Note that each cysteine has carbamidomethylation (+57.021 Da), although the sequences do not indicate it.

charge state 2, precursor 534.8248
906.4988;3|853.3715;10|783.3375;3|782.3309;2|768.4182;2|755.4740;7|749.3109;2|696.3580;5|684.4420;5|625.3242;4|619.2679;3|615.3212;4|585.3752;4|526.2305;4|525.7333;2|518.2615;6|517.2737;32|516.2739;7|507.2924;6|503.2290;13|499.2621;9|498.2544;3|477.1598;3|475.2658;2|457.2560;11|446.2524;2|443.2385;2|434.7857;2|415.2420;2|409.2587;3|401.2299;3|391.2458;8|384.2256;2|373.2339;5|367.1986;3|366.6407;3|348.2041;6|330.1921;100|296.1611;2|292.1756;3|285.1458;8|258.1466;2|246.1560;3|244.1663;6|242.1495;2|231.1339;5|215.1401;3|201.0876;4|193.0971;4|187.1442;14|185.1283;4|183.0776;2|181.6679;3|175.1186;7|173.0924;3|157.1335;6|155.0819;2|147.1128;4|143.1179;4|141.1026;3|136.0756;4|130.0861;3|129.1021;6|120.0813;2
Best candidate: EALAVNVKPK
Match confidence: fairly confident, 90%
Alternative assignments: none
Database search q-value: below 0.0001
Observed mass: 1067.635 Da
Annotation: 755.4740 = y7; 244.1663 = y2; 129.1021 = y1-18; 684.4420 = y6; 585.3752 = y5; 201.0876 = b2; 147.1128 = y1; 367.1986 = b4-18; 173.0924 = a2; 130.0861 = y1-17; 296.1611 = b3-18; 434.7857 = y8^2+; 183.0776 = b2-18

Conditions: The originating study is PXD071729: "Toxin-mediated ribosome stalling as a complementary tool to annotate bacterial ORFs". Sample from Mycobacterium tuberculosis H37Rv. The digestion used trypsin. Mass spectrometer used: Orbitrap Eclipse.